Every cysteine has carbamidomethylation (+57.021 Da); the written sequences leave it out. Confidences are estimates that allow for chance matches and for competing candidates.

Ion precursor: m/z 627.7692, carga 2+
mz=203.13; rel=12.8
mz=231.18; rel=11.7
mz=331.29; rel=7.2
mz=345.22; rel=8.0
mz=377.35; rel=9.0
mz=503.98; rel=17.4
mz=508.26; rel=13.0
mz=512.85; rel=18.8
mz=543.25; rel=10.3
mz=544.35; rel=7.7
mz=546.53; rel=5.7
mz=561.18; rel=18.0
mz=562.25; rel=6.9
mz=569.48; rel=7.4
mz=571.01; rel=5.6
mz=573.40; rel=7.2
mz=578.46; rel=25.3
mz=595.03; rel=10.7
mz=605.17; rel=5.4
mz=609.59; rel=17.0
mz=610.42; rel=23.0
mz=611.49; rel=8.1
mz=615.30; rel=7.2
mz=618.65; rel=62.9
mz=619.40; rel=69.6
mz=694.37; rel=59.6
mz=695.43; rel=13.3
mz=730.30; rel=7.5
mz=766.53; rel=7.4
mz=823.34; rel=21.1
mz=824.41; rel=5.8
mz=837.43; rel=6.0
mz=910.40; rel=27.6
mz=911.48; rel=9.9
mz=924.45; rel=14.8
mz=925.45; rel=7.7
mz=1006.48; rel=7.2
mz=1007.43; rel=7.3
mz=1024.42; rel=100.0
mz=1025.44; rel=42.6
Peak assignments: 377.35 y3 +TEK; 508.26 y4 +M; 694.37 y6 +GE; 823.34 y7 +E; 910.40 y8 +S; 1024.42 y9 +N; 512.85 y9++; 578.46 y10++ +M; 231.18 b2 +VM; 345.22 b3 +N; 561.18 b5 +SE; 1006.48 y9-H2O; 1007.43 y9-NH3; 503.98 y9-H2O++; 543.25 b5-H2O; 730.30 b7-NH3; 203.13 a2; 618.65 precursor-H2O++; 562.25 b5 isotope; 695.43 y6 isotope; 824.41 y7 isotope; 911.48 y8 isotope; 1025.44 y9 isotope
Putative IDs: {"VMNSEGEMTEK": "firm, 99%"}
Formula: C49H83N13O21S2 | Calculated mass: 1253.5268 Da | Mass error: -2.3 ppm | Explained intensity: 70% | Bond coverage: 7 of 10 | Precursor neutral mass: 1253.524 Da

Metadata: The sample originates from Magallana gigas. Sample details: material: gill mitochondria; extract: phosphoprotein-enriched mitochondrial proteins. Protease used: trypsin. Fragment masses are of low resolution, good to about 0.5 m/z.